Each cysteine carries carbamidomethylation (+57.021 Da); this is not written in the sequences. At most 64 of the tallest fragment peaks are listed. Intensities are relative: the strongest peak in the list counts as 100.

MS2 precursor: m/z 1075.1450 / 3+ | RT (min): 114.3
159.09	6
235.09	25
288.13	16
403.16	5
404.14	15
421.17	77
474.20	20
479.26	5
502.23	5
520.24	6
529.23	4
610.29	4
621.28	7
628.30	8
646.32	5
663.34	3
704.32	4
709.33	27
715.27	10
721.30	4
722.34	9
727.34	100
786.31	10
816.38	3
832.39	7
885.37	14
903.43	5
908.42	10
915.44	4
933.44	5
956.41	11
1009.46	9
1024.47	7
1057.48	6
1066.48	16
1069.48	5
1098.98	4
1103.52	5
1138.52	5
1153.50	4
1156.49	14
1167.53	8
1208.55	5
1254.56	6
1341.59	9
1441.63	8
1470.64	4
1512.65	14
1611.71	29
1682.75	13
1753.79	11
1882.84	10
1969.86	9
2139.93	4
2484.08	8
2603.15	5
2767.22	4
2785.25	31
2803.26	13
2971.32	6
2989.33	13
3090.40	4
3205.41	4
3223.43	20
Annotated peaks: 727.34 b7; 421.17 y3; 2785.25 b28-H2O; 1611.71 b16; 709.33 b7-H2O; 235.09 y2; 3223.43 parent; 474.20 b4; 1066.48 y9; 288.13 internal-TW; 1512.65 b15; 1682.75 b17; 2989.33 b29; 2803.26 b28; 1753.79 b18; 1882.84 b19; 908.42 y7; 1341.59 y12; 1969.86 b20; 722.34 y6; 1009.46 y8; 1441.63 b14; 1167.53 y10; 2484.08 b25-H2O; 621.28 y5; 1024.47 b10; 2971.32 b29-H2O; 520.24 y4; 1254.56 y11; 159.09 immonium W; 1069.48 parent-NH3+++; 403.16 y3-H2O; 2603.15 b26; 479.26 internal-PQPGV; 502.23 y4-H2O; 3090.40 b30; 2139.93 b22-H2O; 1153.50 b11; 704.32 y6-H2O; 1470.64 y13
Call: M(ox)TPQPGVPAEECGAAVAAESSTGTWTTVWTD (secure, 98%)
Theoretical neutral mass: 3222.4122 Da; Error: +0.3 ppm; Bond coverage: 21 of 30; Measured neutral mass: 3222.413 Da

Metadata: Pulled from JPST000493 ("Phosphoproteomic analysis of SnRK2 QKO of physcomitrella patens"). Sample details: organism: Physcomitrella patens. Proteins were cut into peptides with trypsin. Measurements were performed with TripleTOF 5600 as the instrument.